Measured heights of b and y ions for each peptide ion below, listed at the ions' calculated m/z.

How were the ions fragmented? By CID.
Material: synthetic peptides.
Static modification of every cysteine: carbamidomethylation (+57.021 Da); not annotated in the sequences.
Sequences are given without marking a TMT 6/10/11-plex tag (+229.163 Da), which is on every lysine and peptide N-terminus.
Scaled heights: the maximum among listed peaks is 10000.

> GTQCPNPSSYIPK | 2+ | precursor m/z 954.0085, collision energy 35
(473.328) 10000 (y2)
(1434.688) 7900 (b11)
(887.424) 2900 (b6)
(1321.604) 2600 (b10)
(676.329) 2300 (b4)
(1231.688) 1899 (y9)
(1020.593) 1600 (y7)
(376.276) 900 (y1)
(586.413) 900 (y3)
(516.298) 800 (b3)
(1158.541) 600 (b9)
(836.508) 500 (y5)
(1071.509) 500 (b8)
(1391.719) 500 (y10)
(749.476) 400 (y4)
(388.239) 300 (b2)
(923.540) 300 (y6)
(773.381) 100 (b5)
(984.477) 100 (b7)
(1134.636) 100 (y8)
(1519.778) 100 (y11)

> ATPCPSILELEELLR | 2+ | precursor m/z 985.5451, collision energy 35
(1568.835) 10000 (y13)
(1569.803) 7002 (b12)
(1311.752) 5000 (y11)
(402.255) 3701 (b2)
(659.338) 2400 (b4)
(772.456) 2400 (y6)
(956.507) 2200 (b7)
(1669.883) 1899 (y14)
(1198.634) 1801 (b9)
(1014.583) 1700 (y8)
(301.207) 1600 (b1)
(530.330) 1500 (y4)
(1440.761) 1300 (b11)
(835.445) 1000 (y14++)
(1471.782) 1000 (y12)
(901.499) 900 (y7)
(1127.667) 900 (y9)
(401.287) 800 (y3)
(843.423) 800 (b6)
(1069.591) 800 (b8)
(1795.971) 500 (b14)
(1214.699) 400 (y10)
(499.308) 200 (b3)
(736.395) 200 (y12++)
(1682.887) 200 (b13)

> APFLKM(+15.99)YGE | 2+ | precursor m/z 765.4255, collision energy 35
(1229.644) 10000 (y8)
(301.207) 9761 (b1)
(615.326) 6987 (y8++)
(663.388) 5903 (b7++)
(508.339) 4700 (b5++)
(691.899) 3977 (b8++)
(985.523) 3252 (y6)
(581.857) 3132 (b6++)
(493.265) 2891 (y6++)
(545.328) 1687 (b3)
(658.413) 1445 (b4)
(872.439) 1445 (y5)
(1015.670) 602 (b5)
(368.145) 361 (y3)
(398.260) 361 (b2)
(1132.591) 361 (y7)
(515.181) 241 (y4)

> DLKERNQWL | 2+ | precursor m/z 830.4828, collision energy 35
(658.388) 10000 (y8++)
(764.935) 3000 (b8++)
(716.384) 2000 (y5)
(671.896) 1700 (b7++)
(944.582) 1200 (b4)
(601.846) 800 (y7++)
(1315.768) 800 (y8)
(345.197) 700 (b1)
(607.867) 700 (b6++)
(815.539) 400 (b3)
(845.426) 400 (y6)
(550.845) 300 (b5++)
(1202.684) 300 (y7)
(458.281) 200 (b2)
(472.794) 200 (b4++)
(1100.683) 100 (b5)

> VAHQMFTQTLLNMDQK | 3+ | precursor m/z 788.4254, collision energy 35
(750.402) 10000 (y4)
(864.445) 6499 (y5)
(872.957) 5298 (b13++)
(619.361) 3799 (y3)
(977.529) 3799 (y6)
(693.874) 2900 (b10++)
(930.471) 2800 (b14++)
(807.437) 2600 (b12++)
(994.500) 2600 (b15++)
(637.332) 2300 (b9++)
(504.334) 2100 (y2)
(586.808) 1200 (b8++)
(376.276) 1100 (y1)
(472.255) 900 (b6++)
(1090.613) 900 (y7)
(943.502) 700 (b6)
(333.200) 600 (b4++)
(398.720) 600 (b5++)
(537.335) 600 (b3)
(1191.661) 600 (y8)
(522.779) 500 (b7++)
(665.393) 400 (b4)
(796.434) 400 (b5)
(1044.550) 400 (b7)
(1172.608) 300 (b8)
(400.276) 200 (b2)
(489.268) 200 (y6++)
(596.334) 200 (y8++)
(1386.740) 200 (b10)
(329.239) 100 (b1)
(545.810) 100 (y7++)
(913.971) 100 (y13++)
(1273.656) 100 (b9)
(1319.719) 100 (y9)
(1420.767) 100 (y10)
(1499.824) 100 (b11)

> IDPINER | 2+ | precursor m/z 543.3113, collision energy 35
(628.341) 10000 (y5)
(458.281) 9502 (b2)
(911.504) 700 (b6)
(668.418) 500 (b4)
(175.119) 400 (y1)
(343.254) 400 (b1)
(743.368) 300 (y6)
(782.461) 300 (b5)
(531.289) 100 (y4)
(555.334) 100 (b3)

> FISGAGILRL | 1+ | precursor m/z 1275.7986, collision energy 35
(1144.704) 10000 (b9)
(875.519) 8599 (b7)
(988.603) 6899 (b8)
(762.435) 6499 (b6)
(705.413) 3601 (b5)
(490.323) 2000 (b2)
(634.376) 2000 (b4)
(577.355) 1801 (b3)
(699.451) 1000 (y7)
(786.483) 900 (y8)
(377.239) 800 (b1)
(899.567) 800 (y9)
(571.393) 400 (y5)
(642.430) 300 (y6)
(514.371) 100 (y4)

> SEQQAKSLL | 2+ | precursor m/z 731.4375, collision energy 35
(665.890) 10000 (b8++)
(609.348) 8301 (b7++)
(565.832) 4299 (b6++)
(446.245) 1801 (b2)
(1016.630) 1801 (y7)
(760.513) 1500 (y5)
(689.476) 1400 (y4)
(702.362) 1400 (b4)
(574.303) 1100 (b3)
(773.399) 1100 (b5)
(888.572) 1100 (y6)
(1145.673) 900 (y8)
(317.202) 600 (b1)
(444.789) 100 (y6++)